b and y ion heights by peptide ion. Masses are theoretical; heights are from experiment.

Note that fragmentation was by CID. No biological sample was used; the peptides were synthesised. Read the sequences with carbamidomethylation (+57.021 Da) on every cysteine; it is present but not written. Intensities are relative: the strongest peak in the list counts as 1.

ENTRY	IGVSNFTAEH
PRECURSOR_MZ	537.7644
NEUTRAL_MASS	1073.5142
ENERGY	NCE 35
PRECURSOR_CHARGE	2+
│ m/z │ int │ assignment │
│ 156.077 │ 0.03 │ y1 │
│ 171.113 │ 0.06 │ b2 │
│ 270.181 │ 0.14 │ b3 │
│ 285.119 │ 0.04 │ y2 │
│ 302.640 │ 0.01 │ y5++ │
│ 356.156 │ 0.19 │ y3 │
│ 357.213 │ 0.07 │ b4 │
│ 403.177 │ 0.04 │ y7++ │
│ 452.712 │ 0.33 │ y8++ │
│ 457.204 │ 0.49 │ y4 │
│ 471.256 │ 0.48 │ b5 │
│ 481.222 │ 0.26 │ y9++ │
│ 604.273 │ 0.28 │ y5 │
│ 618.325 │ 0.06 │ b6 │
│ 718.315 │ 0.41 │ y6 │
│ 719.372 │ 0.16 │ b7 │
│ 790.409 │ 0.03 │ b8 │
│ 805.348 │ 1.00 │ y7 │
│ 904.416 │ 0.23 │ y8 │
│ 919.452 │ 0.05 │ b9 │
│ 961.437 │ 0.35 │ y9 │

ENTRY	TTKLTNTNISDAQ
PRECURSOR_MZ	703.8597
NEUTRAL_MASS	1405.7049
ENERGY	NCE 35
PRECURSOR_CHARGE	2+
│ m/z │ int │ assignment │
│ 218.114 │ 0.12 │ y2 │
│ 331.198 │ 0.06 │ b3 │
│ 333.140 │ 0.07 │ y3 │
│ 420.173 │ 0.47 │ y4 │
│ 437.735 │ 0.03 │ b8++ │
│ 444.282 │ 0.19 │ b4 │
│ 494.277 │ 0.05 │ b9++ │
│ 533.257 │ 0.24 │ y5 │
│ 537.793 │ 0.05 │ b10++ │
│ 545.329 │ 0.29 │ b5 │
│ 595.307 │ 0.12 │ b11++ │
│ 602.812 │ 0.14 │ y11++ │
│ 630.825 │ 0.36 │ b12++ │
│ 647.299 │ 0.30 │ y6 │
│ 653.336 │ 0.05 │ y12++ │
│ 659.372 │ 0.44 │ b6 │
│ 748.347 │ 0.29 │ y7 │
│ 760.420 │ 0.26 │ b7 │
│ 862.390 │ 0.28 │ y8 │
│ 874.463 │ 0.23 │ b8 │
│ 963.438 │ 0.20 │ y9 │
│ 987.547 │ 1.00 │ b9 │
│ 1074.579 │ 0.28 │ b10 │
│ 1076.522 │ 0.18 │ y10 │
│ 1189.606 │ 0.33 │ b11 │
│ 1204.617 │ 0.06 │ y11 │
│ 1260.643 │ 0.70 │ b12 │

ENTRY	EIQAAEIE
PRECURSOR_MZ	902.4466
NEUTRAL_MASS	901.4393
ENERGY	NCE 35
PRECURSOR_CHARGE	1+
│ m/z │ int │ assignment │
│ 371.193 │ 0.01 │ b3 │
│ 442.230 │ 0.02 │ b4 │
│ 513.267 │ 0.09 │ b5 │
│ 532.261 │ 0.02 │ y5 │
│ 642.309 │ 0.49 │ b6 │
│ 660.320 │ 0.05 │ y6 │
│ 755.393 │ 1.00 │ b7 │

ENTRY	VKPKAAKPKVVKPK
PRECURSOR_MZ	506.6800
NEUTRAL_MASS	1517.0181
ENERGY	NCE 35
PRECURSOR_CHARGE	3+
│ m/z │ int │ assignment │
│ 228.171 │ 0.04 │ b2 │
│ 398.276 │ 0.01 │ y7++ │
│ 474.821 │ 0.01 │ b9++ │
│ 524.355 │ 0.02 │ b5 │
│ 533.361 │ 0.02 │ y10++ │
│ 637.937 │ 0.46 │ b12++ │
│ 645.935 │ 1.00 │ y12++ │
│ 723.488 │ 0.01 │ b7 │
│ 795.545 │ 0.01 │ y7 │
│ 1047.704 │ 0.03 │ b10 │

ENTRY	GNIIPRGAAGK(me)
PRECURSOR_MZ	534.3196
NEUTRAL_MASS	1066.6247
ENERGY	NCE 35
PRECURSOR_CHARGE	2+
│ m/z │ int │ assignment │
│ 172.072 │ 0.15 │ b2 │
│ 218.150 │ 0.02 │ y2 │
│ 285.156 │ 0.39 │ b3 │
│ 289.187 │ 0.01 │ y3 │
│ 335.703 │ 0.10 │ y7++ │
│ 392.245 │ 0.19 │ y8++ │
│ 398.240 │ 0.06 │ b4 │
│ 417.246 │ 0.04 │ y5 │
│ 448.787 │ 0.19 │ y9++ │
│ 495.293 │ 0.02 │ b5 │
│ 505.809 │ 0.08 │ y10++ │
│ 573.347 │ 0.02 │ y6 │
│ 651.394 │ 0.02 │ b6 │
│ 670.399 │ 1.00 │ y7 │
│ 779.452 │ 0.02 │ b8 │
│ 783.484 │ 0.25 │ y8 │
│ 850.489 │ 0.05 │ b9 │
│ 896.568 │ 0.04 │ y9 │
│ 907.511 │ 0.09 │ b10 │

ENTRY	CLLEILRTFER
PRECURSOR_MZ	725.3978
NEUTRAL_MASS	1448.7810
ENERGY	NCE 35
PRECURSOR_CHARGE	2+
│ m/z │ int │ assignment │
│ 274.122 │ 0.21 │ b2 │
│ 387.206 │ 0.50 │ b3 │
│ 451.230 │ 0.07 │ y3 │
│ 467.777 │ 0.57 │ y7++ │
│ 516.249 │ 0.29 │ b4 │
│ 532.298 │ 0.07 │ y8++ │
│ 552.278 │ 0.57 │ y4 │
│ 573.821 │ 0.07 │ b9++ │
│ 588.840 │ 0.29 │ y9++ │
│ 629.333 │ 0.21 │ b5 │
│ 638.342 │ 0.14 │ b10++ │
│ 645.382 │ 0.21 │ y10++ │
│ 708.379 │ 0.57 │ y5 │
│ 821.463 │ 0.07 │ y6 │
│ 898.518 │ 0.29 │ b7 │
│ 934.547 │ 0.07 │ y7 │
│ 999.566 │ 0.07 │ b8 │
│ 1063.589 │ 0.07 │ y8 │
│ 1146.634 │ 0.14 │ b9 │
│ 1275.677 │ 1.00 │ b10 │

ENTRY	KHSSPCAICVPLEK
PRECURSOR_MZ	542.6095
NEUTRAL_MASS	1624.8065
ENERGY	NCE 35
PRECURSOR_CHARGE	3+
│ m/z │ int │ assignment │
│ 243.650 │ 0.01 │ y4++ │
│ 266.161 │ 0.03 │ b2 │
│ 276.155 │ 0.02 │ y2 │
│ 349.158 │ 0.08 │ b6++ │
│ 353.193 │ 0.03 │ b3 │
│ 373.199 │ 0.17 │ y6++ │
│ 384.677 │ 0.40 │ b7++ │
│ 389.239 │ 0.01 │ y3 │
│ 429.741 │ 0.25 │ y7++ │
│ 440.225 │ 0.04 │ b4 │
│ 441.219 │ 0.84 │ b8++ │
│ 465.260 │ 0.05 │ y8++ │
│ 486.292 │ 0.35 │ y4 │
│ 521.234 │ 0.30 │ b9++ │
│ 570.768 │ 0.25 │ b10++ │
│ 585.361 │ 0.26 │ y5 │
│ 593.802 │ 0.09 │ y10++ │
│ 637.318 │ 0.09 │ y11++ │
│ 675.836 │ 0.04 │ b12++ │
│ 680.834 │ 0.03 │ y12++ │
│ 697.309 │ 0.05 │ b6 │
│ 740.358 │ 0.13 │ b13++ │
│ 745.391 │ 1.00 │ y6 │
│ 749.363 │ 0.05 │ y13++ │
│ 768.346 │ 0.25 │ b7 │
│ 858.475 │ 0.20 │ y7 │
│ 881.430 │ 0.08 │ b8 │
│ 929.512 │ 0.08 │ y8 │

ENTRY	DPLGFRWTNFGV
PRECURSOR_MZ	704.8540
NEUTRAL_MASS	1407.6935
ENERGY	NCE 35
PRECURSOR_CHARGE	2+
│ m/z │ int │ assignment │
│ 322.176 │ 0.11 │ y3 │
│ 326.171 │ 0.08 │ b3 │
│ 383.193 │ 0.07 │ b4 │
│ 436.219 │ 0.10 │ y4 │
│ 436.724 │ 0.01 │ b7++ │
│ 487.248 │ 0.02 │ b8++ │
│ 513.761 │ 0.03 │ y8++ │
│ 530.261 │ 0.11 │ b5 │
│ 537.267 │ 0.06 │ y5 │
│ 542.272 │ 0.02 │ y9++ │
│ 544.270 │ 0.11 │ b9++ │
│ 598.814 │ 0.10 │ y10++ │
│ 617.804 │ 1.00 │ b10++ │
│ 646.315 │ 0.61 │ b11++ │
│ 647.341 │ 0.30 │ y11++ │
│ 686.362 │ 0.35 │ b6 │
│ 723.346 │ 0.08 │ y6 │
│ 872.441 │ 0.14 │ b7 │
│ 879.447 │ 0.16 │ y7 │
│ 973.489 │ 0.33 │ b8 │
│ 1026.516 │ 0.12 │ y8 │
│ 1083.537 │ 0.32 │ y9 │
│ 1087.532 │ 0.35 │ b9 │
│ 1196.621 │ 0.03 │ y10 │
│ 1234.600 │ 0.11 │ b10 │
│ 1291.622 │ 0.01 │ b11 │